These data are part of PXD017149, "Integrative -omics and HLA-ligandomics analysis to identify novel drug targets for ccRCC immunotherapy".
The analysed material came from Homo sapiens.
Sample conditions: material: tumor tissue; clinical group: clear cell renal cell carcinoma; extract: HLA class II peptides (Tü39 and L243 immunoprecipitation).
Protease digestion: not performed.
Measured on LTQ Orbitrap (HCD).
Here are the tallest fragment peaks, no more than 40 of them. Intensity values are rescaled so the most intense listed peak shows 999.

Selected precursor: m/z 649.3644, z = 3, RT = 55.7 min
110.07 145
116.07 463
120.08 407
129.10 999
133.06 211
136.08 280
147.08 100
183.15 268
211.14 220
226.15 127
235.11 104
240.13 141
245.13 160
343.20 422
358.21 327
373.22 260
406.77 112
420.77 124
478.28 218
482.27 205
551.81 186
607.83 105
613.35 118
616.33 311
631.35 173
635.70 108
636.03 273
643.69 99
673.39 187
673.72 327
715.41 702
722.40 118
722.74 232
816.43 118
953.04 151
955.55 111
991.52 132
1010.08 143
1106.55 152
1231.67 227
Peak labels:
133.06,y1 +N
343.20,y3 +PI
715.41,y6 +PFK
358.21,y6(2+)
991.52,y8 +FE
1106.55,y9 +D
420.77,b7(2+)
955.55,b8 +D
478.28,b8(2+)
551.81,b9(2+) +F
1231.67,b10 +E
616.33,b10(2+)
240.13,b2-H2O
607.83,b10-NH3(2+)
643.69,precursor-NH3(3+)
183.15,int PI-CO
211.14,int PI
226.15,int KP
245.13,int PF
373.22,int PFK
120.08,immonium F
Candidates:
1. KEKKVNIDFEPFKPIN (90%)
Monoisotopic mass: 1945.0673 Da
Error: +2.1 ppm
Species: Homo sapiens
Observed mass: 1945.071 Da
Order not shown by the fragments: K1-I7, P11-K13, P14-I15